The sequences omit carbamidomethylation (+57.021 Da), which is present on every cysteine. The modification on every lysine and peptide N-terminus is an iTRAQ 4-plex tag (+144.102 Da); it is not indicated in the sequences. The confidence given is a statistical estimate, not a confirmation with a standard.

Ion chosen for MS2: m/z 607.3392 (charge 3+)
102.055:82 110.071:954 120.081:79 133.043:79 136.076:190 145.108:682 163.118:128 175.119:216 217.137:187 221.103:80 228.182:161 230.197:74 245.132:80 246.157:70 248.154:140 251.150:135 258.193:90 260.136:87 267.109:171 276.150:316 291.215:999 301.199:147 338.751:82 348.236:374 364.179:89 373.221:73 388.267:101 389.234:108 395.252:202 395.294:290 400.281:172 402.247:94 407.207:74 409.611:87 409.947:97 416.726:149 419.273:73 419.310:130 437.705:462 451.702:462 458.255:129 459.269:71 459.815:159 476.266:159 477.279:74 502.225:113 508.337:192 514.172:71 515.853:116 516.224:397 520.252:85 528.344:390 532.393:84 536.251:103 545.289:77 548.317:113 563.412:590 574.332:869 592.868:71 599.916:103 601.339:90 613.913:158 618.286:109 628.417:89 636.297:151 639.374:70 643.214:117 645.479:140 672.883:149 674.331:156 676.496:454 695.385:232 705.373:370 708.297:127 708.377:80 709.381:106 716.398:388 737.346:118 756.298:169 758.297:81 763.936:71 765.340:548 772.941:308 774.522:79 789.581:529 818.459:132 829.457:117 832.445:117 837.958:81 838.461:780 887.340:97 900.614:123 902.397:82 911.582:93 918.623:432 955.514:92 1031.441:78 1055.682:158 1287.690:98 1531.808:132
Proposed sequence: MLSCEHELLKK [0.99]
Modifications: only the fixed ones; Theoretical neutral mass: 1819.0061 Da; Bond coverage: 10 of 10; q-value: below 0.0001; From protein: Cysteine-rich secretory protein 1 (Crisp1, Q03401); Position in protein: 221-231; Organism: Mus musculus; Precursor neutral mass: 1818.996 Da; Order taken from the database: none
Explained peaks:
y1	291.215
y2	563.412
y3	676.496
y3(2+)	338.751
y4	789.581
y4(2+)	395.294
y5	918.623
y5(2+)	459.815
y6	1055.682
y6(2+)	528.344
y7(2+)	592.868
y8(2+)	672.883
y9(2+)	716.398
y10(2+)	772.941
b1	276.150
b2	389.234
b3	476.266
b4	636.297
b5	765.340
b6	902.397
b6(2+)	451.702
b7	1031.441
b7(2+)	516.224
y5-18	900.614
y10-18(2+)	763.936
b3-18	458.255
b4-18	618.286
a1	248.154
a5	737.346
prec-18(3+)	601.339
internal EH	267.109
internal SCEH	514.172
internal ELLK	628.417
Imm-E	102.055
Imm-H	110.071
Imm-C(cam)	133.043
cleaved tag	145.108

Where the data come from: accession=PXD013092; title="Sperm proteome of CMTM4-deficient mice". The material is from Mus musculus. Digest: trypsin. The instrument was Q Exactive.